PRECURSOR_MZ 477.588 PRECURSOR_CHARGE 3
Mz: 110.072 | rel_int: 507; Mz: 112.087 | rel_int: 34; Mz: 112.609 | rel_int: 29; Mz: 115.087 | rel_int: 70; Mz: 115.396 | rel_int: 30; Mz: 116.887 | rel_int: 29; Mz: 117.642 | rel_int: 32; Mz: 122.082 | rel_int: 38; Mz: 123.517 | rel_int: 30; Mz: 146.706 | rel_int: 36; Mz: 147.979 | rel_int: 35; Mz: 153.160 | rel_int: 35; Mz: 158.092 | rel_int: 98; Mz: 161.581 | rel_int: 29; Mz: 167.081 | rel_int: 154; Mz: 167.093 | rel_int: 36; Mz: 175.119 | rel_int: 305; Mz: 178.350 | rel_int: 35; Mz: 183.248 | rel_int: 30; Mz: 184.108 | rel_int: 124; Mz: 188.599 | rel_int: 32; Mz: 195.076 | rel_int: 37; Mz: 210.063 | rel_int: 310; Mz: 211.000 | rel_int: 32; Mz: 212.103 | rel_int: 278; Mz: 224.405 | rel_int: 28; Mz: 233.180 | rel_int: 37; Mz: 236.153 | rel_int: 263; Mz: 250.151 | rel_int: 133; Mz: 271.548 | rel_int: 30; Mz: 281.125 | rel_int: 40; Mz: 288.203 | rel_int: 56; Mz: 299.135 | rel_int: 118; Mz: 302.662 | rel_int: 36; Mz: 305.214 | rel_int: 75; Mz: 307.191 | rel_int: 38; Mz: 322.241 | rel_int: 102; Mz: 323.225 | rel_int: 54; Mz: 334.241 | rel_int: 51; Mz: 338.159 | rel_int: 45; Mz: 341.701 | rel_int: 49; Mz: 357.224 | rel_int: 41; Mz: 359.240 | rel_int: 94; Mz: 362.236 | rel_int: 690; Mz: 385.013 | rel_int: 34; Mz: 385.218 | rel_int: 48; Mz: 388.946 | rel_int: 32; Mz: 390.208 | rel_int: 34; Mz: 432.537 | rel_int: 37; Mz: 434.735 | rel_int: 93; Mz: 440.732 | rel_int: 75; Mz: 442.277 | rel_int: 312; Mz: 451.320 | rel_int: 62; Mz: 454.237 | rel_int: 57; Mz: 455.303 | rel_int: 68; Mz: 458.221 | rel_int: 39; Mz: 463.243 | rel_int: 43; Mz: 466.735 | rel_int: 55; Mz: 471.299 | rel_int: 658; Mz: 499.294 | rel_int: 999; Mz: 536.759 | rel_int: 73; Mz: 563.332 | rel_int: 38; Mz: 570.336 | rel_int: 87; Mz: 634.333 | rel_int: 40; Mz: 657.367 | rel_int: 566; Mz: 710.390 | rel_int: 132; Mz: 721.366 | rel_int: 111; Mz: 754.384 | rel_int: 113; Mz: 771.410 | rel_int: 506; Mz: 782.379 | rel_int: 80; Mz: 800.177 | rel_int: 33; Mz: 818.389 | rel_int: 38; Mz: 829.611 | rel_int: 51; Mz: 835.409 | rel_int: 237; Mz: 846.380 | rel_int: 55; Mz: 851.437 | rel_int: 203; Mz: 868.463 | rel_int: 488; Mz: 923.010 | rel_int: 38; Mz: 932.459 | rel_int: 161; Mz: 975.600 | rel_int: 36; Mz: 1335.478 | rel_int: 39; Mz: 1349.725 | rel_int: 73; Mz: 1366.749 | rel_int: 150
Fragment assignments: 110.072 -> immonium H, 112.087 -> immonium R-NH3, 158.092 -> y1-NH3, 175.119 -> y1, 184.108 -> int. PN-CO, 212.103 -> int. PN, 250.151 -> b2^2, 281.125 -> int. PNS-H2O, 288.203 -> y2, 299.135 -> int. PNS, 305.214 -> cleaved tag, 334.241 -> a1, 359.240 -> y3, 362.236 -> b1, 390.208 -> b5-H2O^2, 434.735 -> y8-CH4SO^2, 442.277 -> y4-CH4SO, 454.237 -> b6-H2O^2, 458.221 -> y8-NH3^2, 463.243 -> b6^2, 466.735 -> y8^2, 471.299 -> a2, 499.294 -> b2, 536.759 -> b7^2, 570.336 -> y5-CH4SO, 634.333 -> y5, 657.367 -> y6-CH4SO, 710.390 -> b4, 721.366 -> y6, 771.410 -> y7-CH4SO, 818.389 -> y7-NH3, 835.409 -> y7, 868.463 -> y8-CH4SO, 932.459 -> y8
Ranked matches:
* [+304.2071]-GHPNSQM[+15.9949]ALR | 99%
Modified residues: a TMTpro tag on the N-terminus and oxidation on M7
Theoretical neutral mass: 1429.7421 Da
Bonds covered: 9 of 9
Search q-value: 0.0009
From protein: Myeloid leukemia factor 1 isoform X1 (MLF1, A0A9F2WCG7)
Location: 52-61
Protein's organism: Python bivittatus
Observed mass: 1429.742 Da
Order not shown by the fragments: none

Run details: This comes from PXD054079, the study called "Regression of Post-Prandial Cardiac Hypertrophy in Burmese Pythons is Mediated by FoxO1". Sample source (organism): Python bivittatus. Conditions of this sample: material: heart ventricle tissue; mixed: pooled feeding timepoints (TMT multiplex). For digestion, trypsin was used. The data come from Q Exactive HF-X. The software merged each recognised isotope cluster into one peak at charge 1.